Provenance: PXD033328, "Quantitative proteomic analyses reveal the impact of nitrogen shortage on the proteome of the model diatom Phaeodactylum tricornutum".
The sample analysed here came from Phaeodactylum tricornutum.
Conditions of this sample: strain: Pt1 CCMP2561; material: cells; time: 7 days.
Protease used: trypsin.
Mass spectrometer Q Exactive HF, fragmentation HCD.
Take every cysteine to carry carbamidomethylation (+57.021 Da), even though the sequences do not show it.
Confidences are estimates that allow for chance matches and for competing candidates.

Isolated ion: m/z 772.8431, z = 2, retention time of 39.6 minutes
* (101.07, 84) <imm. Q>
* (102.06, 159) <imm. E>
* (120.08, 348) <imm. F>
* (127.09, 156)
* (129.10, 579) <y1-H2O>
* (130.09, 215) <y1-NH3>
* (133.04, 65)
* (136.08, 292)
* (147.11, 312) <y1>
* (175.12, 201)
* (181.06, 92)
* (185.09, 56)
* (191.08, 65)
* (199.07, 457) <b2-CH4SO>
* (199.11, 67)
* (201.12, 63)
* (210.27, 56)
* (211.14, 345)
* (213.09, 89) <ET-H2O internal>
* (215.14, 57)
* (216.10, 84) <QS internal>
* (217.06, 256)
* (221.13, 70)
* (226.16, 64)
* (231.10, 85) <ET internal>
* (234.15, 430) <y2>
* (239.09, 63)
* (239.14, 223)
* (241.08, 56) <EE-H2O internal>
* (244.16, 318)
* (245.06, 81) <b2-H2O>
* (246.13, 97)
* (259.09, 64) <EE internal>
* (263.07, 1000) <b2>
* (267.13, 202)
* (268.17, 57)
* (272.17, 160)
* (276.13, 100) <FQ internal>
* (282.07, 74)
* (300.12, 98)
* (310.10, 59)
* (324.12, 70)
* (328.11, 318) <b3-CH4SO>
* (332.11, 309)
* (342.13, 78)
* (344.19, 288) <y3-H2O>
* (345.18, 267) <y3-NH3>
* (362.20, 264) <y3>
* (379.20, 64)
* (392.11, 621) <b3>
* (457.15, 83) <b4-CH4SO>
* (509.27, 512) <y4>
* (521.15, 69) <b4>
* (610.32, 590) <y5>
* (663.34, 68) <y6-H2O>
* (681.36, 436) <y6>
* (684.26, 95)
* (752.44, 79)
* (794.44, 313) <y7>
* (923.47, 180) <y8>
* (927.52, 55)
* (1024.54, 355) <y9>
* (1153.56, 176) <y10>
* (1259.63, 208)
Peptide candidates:
1. M(ox)DEETELATFQSK | 99%
Modifications: oxidation on M1; Theoretical neutral mass: 1543.6712 Da; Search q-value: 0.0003; Protein: Uncharacterized protein (PTTT1_LOCUS22170, A0A8J9TCE8); Protein positions: 112-124; Taxon: Phaeodactylum tricornutum; Neutral mass: 1543.672 Da; Residues the ladder does not order: M1-D2